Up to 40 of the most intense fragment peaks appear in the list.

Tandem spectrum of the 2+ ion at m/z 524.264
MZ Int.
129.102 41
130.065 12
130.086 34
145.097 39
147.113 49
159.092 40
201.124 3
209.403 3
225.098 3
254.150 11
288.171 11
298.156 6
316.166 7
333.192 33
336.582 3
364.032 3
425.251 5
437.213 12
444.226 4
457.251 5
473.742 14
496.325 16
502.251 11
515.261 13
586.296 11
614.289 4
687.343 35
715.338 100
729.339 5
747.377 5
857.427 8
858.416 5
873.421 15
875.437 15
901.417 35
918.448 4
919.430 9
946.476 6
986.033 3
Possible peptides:
- TAQREEWK, firm, 99%
Modified residues: none | Protein: Heterogeneous nuclear ribonucleoprotein D0 (HNRNPD, Q14103) | Location: 91-98 | Measured neutral mass: 1046.513 Da | Termini: one end was not made by the enzyme
What each peak is:
715.338: b6
147.113: y1
129.102: y1-18
159.092: immonium W
145.097: a2
901.417: b7
687.343: a6
130.086: y1-17
333.192: y2
875.437: y6
873.421: a7
473.742: y7(2+)
515.261: prec-18(2+)
586.296: b5
857.427: y6-18
316.166: y2-17
946.476: y7
858.416: y6-17
457.251: b4
747.377: y5
444.226: y3-18

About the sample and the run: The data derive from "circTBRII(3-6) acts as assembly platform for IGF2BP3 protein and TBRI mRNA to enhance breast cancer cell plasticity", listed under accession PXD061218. Source organism: Homo sapiens. Conditions of this sample: strain: MDA-MB-231; material: cell lysate; extract: RNA pull-down with biotinylated antisense probe, on-bead tryptic digest. enzyme=trypsin. MS instrument: Orbitrap Exploris 480 | fragmentation: HCD.